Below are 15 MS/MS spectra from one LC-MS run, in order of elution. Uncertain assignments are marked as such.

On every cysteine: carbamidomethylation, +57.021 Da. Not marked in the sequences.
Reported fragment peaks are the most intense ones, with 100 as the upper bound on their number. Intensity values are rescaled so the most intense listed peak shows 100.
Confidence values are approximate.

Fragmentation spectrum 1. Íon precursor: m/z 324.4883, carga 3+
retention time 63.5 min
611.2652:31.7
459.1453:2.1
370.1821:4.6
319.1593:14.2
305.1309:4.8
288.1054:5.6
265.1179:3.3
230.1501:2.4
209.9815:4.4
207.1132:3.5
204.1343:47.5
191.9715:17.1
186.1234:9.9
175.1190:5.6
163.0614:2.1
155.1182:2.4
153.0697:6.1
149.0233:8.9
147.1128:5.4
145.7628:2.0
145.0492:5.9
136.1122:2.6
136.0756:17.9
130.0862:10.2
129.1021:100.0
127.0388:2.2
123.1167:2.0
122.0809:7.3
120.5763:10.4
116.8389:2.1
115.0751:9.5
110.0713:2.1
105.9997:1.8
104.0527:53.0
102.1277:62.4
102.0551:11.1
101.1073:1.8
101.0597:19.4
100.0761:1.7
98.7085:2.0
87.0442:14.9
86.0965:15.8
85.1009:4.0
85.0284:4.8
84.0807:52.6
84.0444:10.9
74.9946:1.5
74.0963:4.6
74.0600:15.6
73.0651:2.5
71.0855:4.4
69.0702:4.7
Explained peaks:
y1-H2O 129.1021
imm. M 104.0527
imm. K-NH3 84.0807
y2 204.1343
y5 611.2652
imm. Y 136.0756
y1^2 74.0600
y3 319.1593
imm. E 102.0551
imm. E-H2O 84.0444
y1-NH3 130.0862
y2-H2O 186.1234
y1 147.1128
y6^2 370.1821
imm. K 101.1073
Best hit: MTKYEDGK
P(correct): 0.98
Backbone bonds with an ion: 5 of 7

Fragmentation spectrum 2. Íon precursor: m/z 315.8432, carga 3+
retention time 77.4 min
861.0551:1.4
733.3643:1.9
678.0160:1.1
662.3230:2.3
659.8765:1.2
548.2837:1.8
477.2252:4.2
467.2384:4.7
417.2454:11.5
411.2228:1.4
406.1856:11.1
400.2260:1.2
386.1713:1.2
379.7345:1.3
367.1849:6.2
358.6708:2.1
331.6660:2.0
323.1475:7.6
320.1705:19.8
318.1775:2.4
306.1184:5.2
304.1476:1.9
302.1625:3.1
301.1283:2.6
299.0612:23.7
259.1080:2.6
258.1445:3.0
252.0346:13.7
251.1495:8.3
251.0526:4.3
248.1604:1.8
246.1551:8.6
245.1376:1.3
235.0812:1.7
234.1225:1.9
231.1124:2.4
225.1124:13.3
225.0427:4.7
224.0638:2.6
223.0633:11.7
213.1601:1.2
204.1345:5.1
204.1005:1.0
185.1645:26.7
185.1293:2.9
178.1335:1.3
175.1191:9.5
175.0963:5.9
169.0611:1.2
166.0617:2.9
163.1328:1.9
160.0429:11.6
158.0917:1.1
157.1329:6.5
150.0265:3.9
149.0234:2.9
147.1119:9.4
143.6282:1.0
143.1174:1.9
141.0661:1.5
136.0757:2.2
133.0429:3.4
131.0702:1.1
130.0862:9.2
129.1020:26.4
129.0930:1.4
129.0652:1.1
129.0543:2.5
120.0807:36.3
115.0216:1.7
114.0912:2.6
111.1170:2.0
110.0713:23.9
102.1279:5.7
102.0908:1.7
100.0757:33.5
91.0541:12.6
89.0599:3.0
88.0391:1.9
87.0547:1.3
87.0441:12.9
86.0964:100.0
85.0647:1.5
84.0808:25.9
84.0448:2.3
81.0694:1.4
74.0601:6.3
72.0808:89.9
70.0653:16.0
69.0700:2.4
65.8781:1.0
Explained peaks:
imm. L/I 86.0964
imm. V 72.0808
a2 185.1645
y1-H2O 129.1020
imm. K-NH3 84.0808
imm. H 110.0713
y1 147.1119
y1-NH3 130.0862
y5-NH3^2 323.1475
int. IA-CO 157.1329
y1^2 74.0601
y6^2 367.1849
int. IA 185.1293
int. HY 301.1283
y5 662.3230
imm. Y 136.0757
y6-NH3^2 358.6708
y5^2 331.6660
y6 733.3643
y4 548.2837
y2 248.1604
y3 411.2228
imm. N 87.0547
b2 213.1601
Best hit: VIANHYTK
P(correct): 0.99
Backbone bonds with an ion: 6 of 7

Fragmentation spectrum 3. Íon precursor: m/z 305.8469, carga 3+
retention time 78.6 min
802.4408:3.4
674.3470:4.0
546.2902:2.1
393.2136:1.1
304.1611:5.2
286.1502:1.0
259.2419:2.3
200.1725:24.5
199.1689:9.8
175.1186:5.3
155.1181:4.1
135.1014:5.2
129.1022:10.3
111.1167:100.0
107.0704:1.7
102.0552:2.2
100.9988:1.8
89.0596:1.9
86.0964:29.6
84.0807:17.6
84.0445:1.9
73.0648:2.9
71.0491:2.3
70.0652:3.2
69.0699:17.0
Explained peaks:
imm. L/I 86.0964
imm. K-NH3 84.0807
y1 175.1186
y2 304.1611
y5 674.3470
y6 802.4408
imm. E 102.0552
y4 546.2902
imm. E-H2O 84.0445
y6-NH3^2 393.2136
y2-H2O 286.1502
Best hit: IKQELER
P(correct): 0.50
Lower-ranked matches: LKQELER (0.50)

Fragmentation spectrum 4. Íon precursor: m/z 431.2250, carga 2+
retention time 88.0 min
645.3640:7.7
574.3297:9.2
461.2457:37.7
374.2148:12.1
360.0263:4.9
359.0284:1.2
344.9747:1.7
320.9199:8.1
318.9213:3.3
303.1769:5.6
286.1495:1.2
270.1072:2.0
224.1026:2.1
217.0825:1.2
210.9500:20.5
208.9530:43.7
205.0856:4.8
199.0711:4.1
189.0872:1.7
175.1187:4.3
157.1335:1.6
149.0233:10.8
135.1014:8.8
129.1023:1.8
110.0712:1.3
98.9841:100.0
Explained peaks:
y5 461.2457
y4 374.2148
y6 574.3297
y7 645.3640
y3 303.1769
y1 175.1187
b2-H2O 199.0711
b3-H2O 270.1072
a2 189.0872
b2 217.0825
y3-NH3 286.1495
Best hit: ESALSAGAR
P(correct): 0.99
Backbone bonds with an ion: 6 of 8

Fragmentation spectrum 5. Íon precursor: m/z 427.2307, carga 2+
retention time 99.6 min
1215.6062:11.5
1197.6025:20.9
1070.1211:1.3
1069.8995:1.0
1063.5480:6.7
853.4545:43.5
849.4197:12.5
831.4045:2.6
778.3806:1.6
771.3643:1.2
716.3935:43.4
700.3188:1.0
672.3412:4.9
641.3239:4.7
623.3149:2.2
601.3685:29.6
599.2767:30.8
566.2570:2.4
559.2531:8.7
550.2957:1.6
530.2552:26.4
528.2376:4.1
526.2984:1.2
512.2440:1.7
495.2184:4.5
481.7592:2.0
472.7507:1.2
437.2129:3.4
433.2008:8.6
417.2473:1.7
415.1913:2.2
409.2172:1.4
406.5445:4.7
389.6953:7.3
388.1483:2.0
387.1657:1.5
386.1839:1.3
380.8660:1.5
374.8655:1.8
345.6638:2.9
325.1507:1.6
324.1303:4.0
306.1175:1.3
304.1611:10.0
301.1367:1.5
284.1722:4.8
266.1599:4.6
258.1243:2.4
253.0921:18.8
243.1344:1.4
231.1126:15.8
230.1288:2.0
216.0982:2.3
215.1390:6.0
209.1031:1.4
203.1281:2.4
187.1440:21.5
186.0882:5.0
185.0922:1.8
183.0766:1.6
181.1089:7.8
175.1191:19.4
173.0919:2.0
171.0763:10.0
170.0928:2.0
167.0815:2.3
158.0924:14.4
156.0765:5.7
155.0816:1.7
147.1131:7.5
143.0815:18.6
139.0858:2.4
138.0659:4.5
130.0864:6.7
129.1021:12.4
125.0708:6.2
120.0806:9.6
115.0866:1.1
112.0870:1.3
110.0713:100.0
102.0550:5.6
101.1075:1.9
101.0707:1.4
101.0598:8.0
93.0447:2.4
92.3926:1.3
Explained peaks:
imm. H 110.0713
prec 853.4545
y6 716.3935
y5 601.3685
y1 175.1191
b2 253.0921
y1-NH3 158.0924
y2 304.1611
imm. E 102.0550
b3 324.1303
b4 437.2129
y3 417.2473
b5 550.2957
a4 409.2172
b3-H2O 306.1175
imm. R-NH3 112.0870
Best hit: HDAILER
P(correct): 0.50
Lower-ranked matches: HDALLER (0.50)

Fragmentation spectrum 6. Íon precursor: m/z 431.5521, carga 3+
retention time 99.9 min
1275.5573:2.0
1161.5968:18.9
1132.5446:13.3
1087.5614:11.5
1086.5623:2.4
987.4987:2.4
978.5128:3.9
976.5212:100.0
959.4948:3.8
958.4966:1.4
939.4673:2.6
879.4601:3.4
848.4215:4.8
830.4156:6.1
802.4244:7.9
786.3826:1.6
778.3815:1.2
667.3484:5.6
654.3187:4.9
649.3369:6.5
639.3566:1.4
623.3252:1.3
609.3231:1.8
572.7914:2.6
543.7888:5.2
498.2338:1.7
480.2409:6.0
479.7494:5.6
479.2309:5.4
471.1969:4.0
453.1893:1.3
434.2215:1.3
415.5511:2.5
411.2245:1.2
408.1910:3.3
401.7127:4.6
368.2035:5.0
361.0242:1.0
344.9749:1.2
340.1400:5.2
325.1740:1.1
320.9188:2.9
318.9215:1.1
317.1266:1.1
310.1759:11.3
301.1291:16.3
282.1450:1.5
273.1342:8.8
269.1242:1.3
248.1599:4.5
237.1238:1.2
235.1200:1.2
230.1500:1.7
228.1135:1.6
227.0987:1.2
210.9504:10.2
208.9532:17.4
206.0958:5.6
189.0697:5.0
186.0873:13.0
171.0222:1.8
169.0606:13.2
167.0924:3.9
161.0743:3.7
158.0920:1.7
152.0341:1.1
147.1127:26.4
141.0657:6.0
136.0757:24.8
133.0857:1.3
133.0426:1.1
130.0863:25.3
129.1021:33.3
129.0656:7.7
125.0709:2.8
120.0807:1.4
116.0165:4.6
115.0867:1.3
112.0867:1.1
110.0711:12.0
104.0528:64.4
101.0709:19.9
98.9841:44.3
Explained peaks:
y8 976.5212
imm. M 104.0528
y1-H2O 129.1021
y1 147.1127
y1-NH3 130.0863
imm. Y 136.0757
imm. Q 101.0709
y10 1161.5968
int. GQ 186.0873
y9-NH3 1087.5614
y2 310.1759
int. PNRPTT 667.3484
y9-H2O^2 543.7888
int. PNR 368.2035
b2 189.0697
y8-NH3 959.4948
a2 161.0743
y7 879.4601
y10-NH3^2 572.7914
y9-H2O 1086.5623
y5 609.3231
int. GQ-CO 158.0920
y8-H2O 958.4966
y3 411.2245
b3 317.1266
imm. R-NH3 112.0867
Best hit: MGQPNRPTTYK
P(correct): 0.99
Backbone bonds with an ion: 8 of 10

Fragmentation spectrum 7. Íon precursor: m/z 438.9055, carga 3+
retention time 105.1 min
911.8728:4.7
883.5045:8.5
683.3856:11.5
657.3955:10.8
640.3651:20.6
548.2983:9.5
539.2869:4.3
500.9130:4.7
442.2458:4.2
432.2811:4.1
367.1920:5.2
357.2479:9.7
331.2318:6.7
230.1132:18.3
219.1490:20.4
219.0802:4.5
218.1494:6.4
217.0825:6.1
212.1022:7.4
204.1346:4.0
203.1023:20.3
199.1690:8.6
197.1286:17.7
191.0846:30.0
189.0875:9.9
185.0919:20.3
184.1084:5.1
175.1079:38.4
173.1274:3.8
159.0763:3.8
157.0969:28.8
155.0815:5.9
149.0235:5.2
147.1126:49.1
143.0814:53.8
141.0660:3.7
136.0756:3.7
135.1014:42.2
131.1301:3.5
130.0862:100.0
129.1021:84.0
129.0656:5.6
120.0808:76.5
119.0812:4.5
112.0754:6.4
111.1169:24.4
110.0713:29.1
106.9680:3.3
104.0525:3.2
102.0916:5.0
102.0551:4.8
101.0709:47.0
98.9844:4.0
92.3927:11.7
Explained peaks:
y1-NH3 130.0862
y1-H2O 129.1021
y1 147.1126
imm. Q 101.0709
a2 175.1079
imm. H 110.0713
b2 203.1023
b2-H2O 185.0919
y6 683.3856
y10-NH3^2 548.2983
y8 883.5045
y3 331.2318
y2 218.1494
y8^2 442.2458
y4 432.2811
Best hit: TTQTSINHTLAK
P(correct): 0.99
Backbone bonds with an ion: 7 of 11

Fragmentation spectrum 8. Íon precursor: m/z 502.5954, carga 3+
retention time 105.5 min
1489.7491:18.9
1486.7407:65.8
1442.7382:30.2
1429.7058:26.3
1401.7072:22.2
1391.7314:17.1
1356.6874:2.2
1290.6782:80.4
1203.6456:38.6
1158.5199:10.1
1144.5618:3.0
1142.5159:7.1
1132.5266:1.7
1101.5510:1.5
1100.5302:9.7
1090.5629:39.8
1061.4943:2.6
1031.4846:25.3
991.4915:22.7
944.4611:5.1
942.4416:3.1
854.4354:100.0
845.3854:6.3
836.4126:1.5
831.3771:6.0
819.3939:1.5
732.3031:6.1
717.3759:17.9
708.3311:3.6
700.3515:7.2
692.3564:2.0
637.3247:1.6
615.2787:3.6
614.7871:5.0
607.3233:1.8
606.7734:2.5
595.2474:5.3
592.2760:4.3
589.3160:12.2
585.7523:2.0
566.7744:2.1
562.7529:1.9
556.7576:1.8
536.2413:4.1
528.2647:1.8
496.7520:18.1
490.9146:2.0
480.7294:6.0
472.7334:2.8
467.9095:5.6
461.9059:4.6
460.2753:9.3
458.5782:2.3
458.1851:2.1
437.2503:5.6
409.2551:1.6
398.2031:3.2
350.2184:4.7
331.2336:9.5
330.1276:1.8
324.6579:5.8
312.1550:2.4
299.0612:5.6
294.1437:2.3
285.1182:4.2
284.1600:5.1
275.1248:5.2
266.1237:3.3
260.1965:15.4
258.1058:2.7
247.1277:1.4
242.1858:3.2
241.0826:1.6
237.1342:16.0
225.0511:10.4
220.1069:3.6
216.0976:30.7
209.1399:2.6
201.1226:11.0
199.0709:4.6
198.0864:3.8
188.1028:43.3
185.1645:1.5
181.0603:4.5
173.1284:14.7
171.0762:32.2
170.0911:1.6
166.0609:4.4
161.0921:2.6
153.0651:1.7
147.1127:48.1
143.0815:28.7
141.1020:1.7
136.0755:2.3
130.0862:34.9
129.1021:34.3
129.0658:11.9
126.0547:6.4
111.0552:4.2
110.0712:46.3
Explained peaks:
y7 854.4354
y11 1290.6782
y1 147.1127
imm. H 110.0712
a2 188.1028
y9 1090.5629
y10 1203.6456
y1-NH3 130.0862
y1-H2O 129.1021
b2 216.0976
y8 991.4915
y6 717.3759
y12 1391.7314
int. VH 237.1342
y2 260.1965
int. SI-CO 173.1284
y5 589.3160
int. SI 201.1226
b10-NH3 1158.5199
y3 331.2336
y4 460.2753
y6-NH3 700.3515
int. SIVH 437.2503
int. HH 275.1248
b11-H2O^2 614.7871
int. IVH 350.2184
b2-NH3 199.0709
b3-H2O 285.1182
b2-H2O 198.0864
b11-NH3^2 615.2787
int. HQ 266.1237
b4-H2O 398.2031
y2-H2O 242.1858
int. QE 258.1058
int. VH-CO 209.1399
int. QEEA 458.1851
int. EEA 330.1276
y11-NH3^2 637.3247
int. HH-CO 247.1277
Best hit: NTSIVHHQEEALK
P(correct): 0.99
Backbone bonds with an ion: 12 of 12

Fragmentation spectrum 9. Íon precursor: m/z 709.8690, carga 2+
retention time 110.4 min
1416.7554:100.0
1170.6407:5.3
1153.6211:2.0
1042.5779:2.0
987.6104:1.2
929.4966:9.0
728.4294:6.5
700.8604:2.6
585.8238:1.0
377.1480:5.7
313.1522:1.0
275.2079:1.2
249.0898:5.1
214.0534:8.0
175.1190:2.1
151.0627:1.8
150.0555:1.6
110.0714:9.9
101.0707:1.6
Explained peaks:
y8 929.4966
y6 728.4294
b3 377.1480
y10 1170.6407
b2 249.0898
prec-H2O^2 700.8604
y9 1042.5779
y10-NH3 1153.6211
imm. Q 101.0707
y2 275.2079
b3-CH4SO 313.1522
y10^2 585.8238
Best hit: TM[Oxidation]QLSNPNEIKK
P(correct): 0.90
Backbone bonds with an ion: 5 of 11

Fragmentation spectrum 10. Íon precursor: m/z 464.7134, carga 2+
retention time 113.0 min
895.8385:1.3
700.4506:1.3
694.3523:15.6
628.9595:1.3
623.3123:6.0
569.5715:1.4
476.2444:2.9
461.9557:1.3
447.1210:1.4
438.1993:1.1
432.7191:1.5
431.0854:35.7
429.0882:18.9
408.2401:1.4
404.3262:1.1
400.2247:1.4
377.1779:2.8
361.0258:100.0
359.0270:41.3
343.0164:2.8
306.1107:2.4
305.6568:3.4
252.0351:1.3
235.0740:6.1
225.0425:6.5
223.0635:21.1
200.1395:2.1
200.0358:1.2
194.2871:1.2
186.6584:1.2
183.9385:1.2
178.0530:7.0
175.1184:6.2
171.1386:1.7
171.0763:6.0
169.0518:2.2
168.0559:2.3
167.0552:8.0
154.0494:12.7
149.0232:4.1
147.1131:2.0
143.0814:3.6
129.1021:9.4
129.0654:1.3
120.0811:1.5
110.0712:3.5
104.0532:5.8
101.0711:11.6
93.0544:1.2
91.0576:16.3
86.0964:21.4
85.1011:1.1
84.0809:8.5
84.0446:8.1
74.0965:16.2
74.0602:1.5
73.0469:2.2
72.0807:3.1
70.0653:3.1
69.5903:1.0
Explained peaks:
y6 694.3523
y1 175.1184
b2 235.0740
y5 623.3123
b2-CH4SO 171.0763
imm. M 104.0532
imm. V 72.0807
y4 476.2444
y3 377.1779
b3 306.1107
imm. F 120.0811
Best hit: SM[Oxidation]AFVSDR
P(correct): 0.90
Backbone bonds with an ion: 5 of 7

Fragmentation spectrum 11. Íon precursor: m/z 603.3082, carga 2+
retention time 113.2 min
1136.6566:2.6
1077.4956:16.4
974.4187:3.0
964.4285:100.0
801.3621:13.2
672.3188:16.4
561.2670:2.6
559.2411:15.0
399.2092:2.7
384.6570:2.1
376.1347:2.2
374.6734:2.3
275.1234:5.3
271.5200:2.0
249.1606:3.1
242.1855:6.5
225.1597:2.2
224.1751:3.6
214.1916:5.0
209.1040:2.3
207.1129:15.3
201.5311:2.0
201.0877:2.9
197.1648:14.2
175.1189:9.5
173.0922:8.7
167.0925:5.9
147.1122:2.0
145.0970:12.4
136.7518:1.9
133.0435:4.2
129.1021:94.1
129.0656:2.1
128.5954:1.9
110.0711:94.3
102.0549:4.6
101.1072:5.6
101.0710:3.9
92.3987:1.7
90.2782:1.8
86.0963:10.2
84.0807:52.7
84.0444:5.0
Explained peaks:
y7 964.4285
imm. H 110.0711
imm. K-NH3 84.0807
y8 1077.4956
y5 672.3188
y4 559.2411
y6 801.3621
imm. L/I 86.0963
y1 175.1189
b2 242.1855
a1 101.1072
imm. E-H2O 84.0444
a2 214.1916
imm. E 102.0549
imm. C(cam) 133.0435
b2-H2O 224.1751
y3 399.2092
b2-NH3 225.1597
Best hit: KIYEICSHR
P(correct): 0.99
Backbone bonds with an ion: 7 of 8

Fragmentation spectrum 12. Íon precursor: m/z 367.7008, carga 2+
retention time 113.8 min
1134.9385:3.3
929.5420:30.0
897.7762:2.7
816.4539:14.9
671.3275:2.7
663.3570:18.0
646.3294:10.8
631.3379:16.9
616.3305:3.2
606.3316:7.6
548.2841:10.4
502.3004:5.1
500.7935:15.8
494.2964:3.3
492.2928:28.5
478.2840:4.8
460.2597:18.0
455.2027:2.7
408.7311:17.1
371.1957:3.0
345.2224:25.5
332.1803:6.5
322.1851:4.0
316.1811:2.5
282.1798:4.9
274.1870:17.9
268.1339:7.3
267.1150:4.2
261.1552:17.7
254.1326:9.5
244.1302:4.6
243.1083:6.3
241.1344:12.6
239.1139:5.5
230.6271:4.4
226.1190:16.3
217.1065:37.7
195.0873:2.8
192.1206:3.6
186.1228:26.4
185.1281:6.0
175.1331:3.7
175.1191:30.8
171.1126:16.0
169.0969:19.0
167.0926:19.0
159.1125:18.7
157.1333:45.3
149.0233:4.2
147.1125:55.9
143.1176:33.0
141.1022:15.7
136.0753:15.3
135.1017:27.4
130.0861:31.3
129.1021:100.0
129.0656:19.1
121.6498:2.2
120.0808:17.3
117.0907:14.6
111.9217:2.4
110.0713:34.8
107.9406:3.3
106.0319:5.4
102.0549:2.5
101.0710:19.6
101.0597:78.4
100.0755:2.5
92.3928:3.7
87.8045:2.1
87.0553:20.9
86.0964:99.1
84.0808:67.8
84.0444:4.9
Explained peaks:
y1 175.1191
y4 492.2928
y3 345.2224
imm. N 87.0553
a2 101.0710
b2 129.0656
y6 663.3570
y2 274.1870
imm. F 120.0808
y6-NH3 646.3294
y5 606.3316
y6^2 332.1803
b3 243.1083
Best hit: AGNFAVR
P(correct): 0.99
Backbone bonds with an ion: 6 of 6

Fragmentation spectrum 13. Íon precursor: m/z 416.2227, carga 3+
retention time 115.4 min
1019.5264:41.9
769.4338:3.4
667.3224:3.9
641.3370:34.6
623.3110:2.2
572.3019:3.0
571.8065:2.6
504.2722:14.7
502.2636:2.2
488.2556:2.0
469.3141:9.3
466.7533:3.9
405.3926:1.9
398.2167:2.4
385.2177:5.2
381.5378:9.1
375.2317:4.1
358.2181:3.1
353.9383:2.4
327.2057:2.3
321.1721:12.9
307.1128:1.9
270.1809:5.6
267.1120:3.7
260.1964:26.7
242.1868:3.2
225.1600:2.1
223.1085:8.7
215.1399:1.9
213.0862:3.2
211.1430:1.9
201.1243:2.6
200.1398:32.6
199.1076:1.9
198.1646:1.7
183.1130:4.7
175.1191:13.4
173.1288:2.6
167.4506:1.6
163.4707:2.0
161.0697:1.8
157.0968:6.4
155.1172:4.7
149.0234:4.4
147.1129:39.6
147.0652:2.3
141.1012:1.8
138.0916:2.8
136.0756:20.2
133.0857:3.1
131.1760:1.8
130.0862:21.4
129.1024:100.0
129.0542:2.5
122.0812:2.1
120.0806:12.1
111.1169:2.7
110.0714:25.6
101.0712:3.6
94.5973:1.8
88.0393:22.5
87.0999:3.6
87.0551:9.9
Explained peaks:
y8 1019.5264
y5 641.3370
a2 200.1398
imm. H 110.0714
imm. Y 136.0756
y4 504.2722
y1 175.1191
y5^2 321.1721
a1 87.0551
y6^2 385.2177
y3 375.2317
y7^2 466.7533
y6 769.4338
Best hit: NLSYKHESLR
P(correct): 0.99
Backbone bonds with an ion: 7 of 9

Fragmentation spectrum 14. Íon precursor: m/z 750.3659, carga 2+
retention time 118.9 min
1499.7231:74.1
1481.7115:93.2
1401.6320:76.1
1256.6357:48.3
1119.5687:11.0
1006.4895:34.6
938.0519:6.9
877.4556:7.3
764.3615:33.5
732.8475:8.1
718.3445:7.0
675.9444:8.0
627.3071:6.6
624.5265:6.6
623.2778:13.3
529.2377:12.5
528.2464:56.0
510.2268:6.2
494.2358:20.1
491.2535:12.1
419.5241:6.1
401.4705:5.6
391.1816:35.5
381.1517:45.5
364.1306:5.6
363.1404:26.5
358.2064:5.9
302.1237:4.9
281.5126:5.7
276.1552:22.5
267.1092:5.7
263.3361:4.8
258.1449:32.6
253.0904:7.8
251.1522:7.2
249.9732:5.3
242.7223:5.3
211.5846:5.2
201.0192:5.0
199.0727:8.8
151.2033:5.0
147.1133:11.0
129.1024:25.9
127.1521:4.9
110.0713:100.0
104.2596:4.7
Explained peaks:
imm. H 110.0713
prec 1499.7231
y4 528.2464
y10 1256.6357
b3 381.1517
y3 391.1816
y8 1006.4895
y6 764.3615
y2-H2O 258.1449
b3-H2O 363.1404
y1-H2O 129.1024
y2 276.1552
b4 494.2358
b5 623.2778
y1 147.1133
y9 1119.5687
int. HD 253.0904
y7 877.4556
int. HL 251.1522
b6-H2O 718.3445
y5 627.3071
y4-H2O 510.2268
b3-NH3 364.1306
Best hit: ENHLEIHVHDEK
P(correct): 0.99
Backbone bonds with an ion: 10 of 11

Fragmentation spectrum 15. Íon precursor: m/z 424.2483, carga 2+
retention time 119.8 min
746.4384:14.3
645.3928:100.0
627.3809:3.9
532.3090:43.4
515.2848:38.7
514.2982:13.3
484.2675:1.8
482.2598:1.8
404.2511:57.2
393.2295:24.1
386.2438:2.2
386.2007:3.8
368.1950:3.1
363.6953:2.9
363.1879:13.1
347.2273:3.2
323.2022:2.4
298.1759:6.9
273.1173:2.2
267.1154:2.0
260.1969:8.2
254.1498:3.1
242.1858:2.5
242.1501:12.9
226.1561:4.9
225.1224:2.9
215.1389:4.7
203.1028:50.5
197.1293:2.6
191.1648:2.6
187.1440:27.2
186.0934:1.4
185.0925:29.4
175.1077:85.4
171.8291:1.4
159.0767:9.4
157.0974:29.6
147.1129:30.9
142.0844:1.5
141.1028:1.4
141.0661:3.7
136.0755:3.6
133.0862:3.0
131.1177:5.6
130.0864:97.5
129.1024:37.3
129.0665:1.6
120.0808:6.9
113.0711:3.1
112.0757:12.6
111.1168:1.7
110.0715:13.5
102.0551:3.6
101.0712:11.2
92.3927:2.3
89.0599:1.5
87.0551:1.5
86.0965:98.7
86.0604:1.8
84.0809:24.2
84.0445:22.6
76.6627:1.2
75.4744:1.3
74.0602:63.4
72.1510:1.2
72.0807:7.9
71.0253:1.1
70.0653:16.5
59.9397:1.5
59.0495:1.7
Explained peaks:
y6 645.3928
imm. L/I 86.0965
y1-NH3 130.0864
a2 175.1077
a1 74.0602
y4 404.2511
b2 203.1028
y5 532.3090
y5-NH3 515.2848
y1-H2O 129.1024
y1 147.1129
b2-H2O 185.0925
int. TL-CO 187.1440
imm. K-NH3 84.0809
imm. Q-NH3 84.0445
y7 746.4384
y5-H2O 514.2982
int. LQ 242.1501
imm. Q 101.0712
y2 260.1969
b3-H2O 298.1759
int. TL 215.1389
y6-H2O 627.3809
int. LQGS 386.2007
y3 347.2273
int. TL-H2O 197.1293
y2-H2O 242.1858
y6^2 323.2022
int. QGS 273.1173
y4-H2O 386.2438
b2-H2O iso1 186.0934
Best hit: TTLQGSLK
P(correct): 0.99
Backbone bonds with an ion: 7 of 7

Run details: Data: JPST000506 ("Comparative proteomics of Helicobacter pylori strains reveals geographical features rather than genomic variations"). Sample conditions: organism: Helicobacter pylori. enzyme=trypsin.